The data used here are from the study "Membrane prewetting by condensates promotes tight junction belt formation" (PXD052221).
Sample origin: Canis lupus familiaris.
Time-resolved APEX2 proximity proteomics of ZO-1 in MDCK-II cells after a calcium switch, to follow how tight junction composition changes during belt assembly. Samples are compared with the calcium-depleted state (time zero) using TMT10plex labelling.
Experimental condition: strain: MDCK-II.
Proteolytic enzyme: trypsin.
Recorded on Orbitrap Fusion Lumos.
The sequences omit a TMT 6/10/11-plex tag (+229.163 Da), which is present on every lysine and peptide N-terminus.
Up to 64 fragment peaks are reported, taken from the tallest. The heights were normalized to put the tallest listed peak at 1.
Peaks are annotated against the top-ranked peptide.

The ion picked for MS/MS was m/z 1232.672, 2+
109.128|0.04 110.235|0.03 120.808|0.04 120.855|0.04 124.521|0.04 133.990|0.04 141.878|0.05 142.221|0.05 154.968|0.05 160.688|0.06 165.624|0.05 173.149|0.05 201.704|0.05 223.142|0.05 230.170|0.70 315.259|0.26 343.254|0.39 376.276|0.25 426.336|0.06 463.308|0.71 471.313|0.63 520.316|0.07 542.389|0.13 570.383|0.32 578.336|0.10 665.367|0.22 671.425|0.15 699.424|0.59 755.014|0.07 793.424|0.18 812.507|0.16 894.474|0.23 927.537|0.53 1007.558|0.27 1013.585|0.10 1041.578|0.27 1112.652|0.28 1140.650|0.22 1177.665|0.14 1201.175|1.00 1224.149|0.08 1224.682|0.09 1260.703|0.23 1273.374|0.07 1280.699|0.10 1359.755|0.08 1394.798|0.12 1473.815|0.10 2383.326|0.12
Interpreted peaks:
y1 +K 376.276
y2 +S 463.308
y3 +D 578.336
y4 +S 665.367
y5 +Q 793.424
y6 +T 894.474
y7 +L 1007.558
y9 +GL 1177.665
b1 +L 343.254
b2 +Q 471.313
b3 +V 570.383
b4 +E 699.424
b5 +L 812.507
b6 +D 927.537
b7 +N 1041.578
b8 +V 1140.650
y10-CH4SO 1260.703
y12-CH4SO 1473.815
b10-CH4SO 1280.699
a1 315.259
a3 542.389
a4 671.425
a7 1013.585
a8 1112.652
prec-NH3²⁺ 1224.149
tag ion 230.170
Putative peptide: LQVELDNVM[+15.9949]GLLTQSDSK, 99%
Elemental formula: C100[13C]8H184N24[15N]2O36S; Theoretical neutral mass: 2463.3296 Da; Share of listed intensity explained: 76%; Bonds covered: 16 of 17; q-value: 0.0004; Source protein: Myosin-9 (MYH9, Q258K2); Order not fixed by the main ion series: G10-L11